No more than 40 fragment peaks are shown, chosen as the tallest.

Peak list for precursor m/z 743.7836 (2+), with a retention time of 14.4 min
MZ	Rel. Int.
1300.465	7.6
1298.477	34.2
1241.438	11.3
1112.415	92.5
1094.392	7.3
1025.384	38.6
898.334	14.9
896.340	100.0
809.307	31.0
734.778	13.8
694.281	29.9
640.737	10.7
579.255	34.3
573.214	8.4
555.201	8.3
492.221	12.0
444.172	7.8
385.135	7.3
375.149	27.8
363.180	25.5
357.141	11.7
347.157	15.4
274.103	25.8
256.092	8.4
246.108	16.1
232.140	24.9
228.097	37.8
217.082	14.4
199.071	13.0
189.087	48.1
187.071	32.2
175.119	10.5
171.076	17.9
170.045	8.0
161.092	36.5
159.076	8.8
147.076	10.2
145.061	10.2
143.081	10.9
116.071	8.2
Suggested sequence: TSGESESDDSEMGR - 99%
Mass error: +0.1 ppm | Organism: Homo sapiens | Precursor neutral mass: 1485.553 Da | Stretches of unproven order: T1-S2
Explained peaks: y1 = 175.119; y2 = 232.140; y3 = 363.180; y4 = 492.221; y5 = 579.255; y6 = 694.281; y7 = 809.307; y8 = 896.340; y9 = 1025.384; y10 = 1112.415; y12 = 1298.477; b2 = 189.087; b3 = 246.108; b4 = 375.149; y12-H2O++ = 640.737; b2-H2O = 171.076; b3-H2O = 228.097; b4-H2O = 357.141; b5-H2O = 444.172; b6-H2O = 573.214; a2 = 161.092; a4 = 347.157; precursor-H2O++ = 734.778; internal SG = 145.061; internal GE-CO = 159.076; internal GE = 187.071; internal ES-H2O = 199.071; internal ES = 217.082; internal SGE-H2O = 256.092; internal SGE = 274.103

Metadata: The sample was obtained from Homo sapiens. Sample conditions: material: peripheral blood mononuclear cell nuclear extract; treatment: none (nuclear proteome); extract: nuclear extract, FASP digest; method: label-free, SAX fractionation; fraction: SAX pH 3. Spectra were acquired by HCD fragmentation.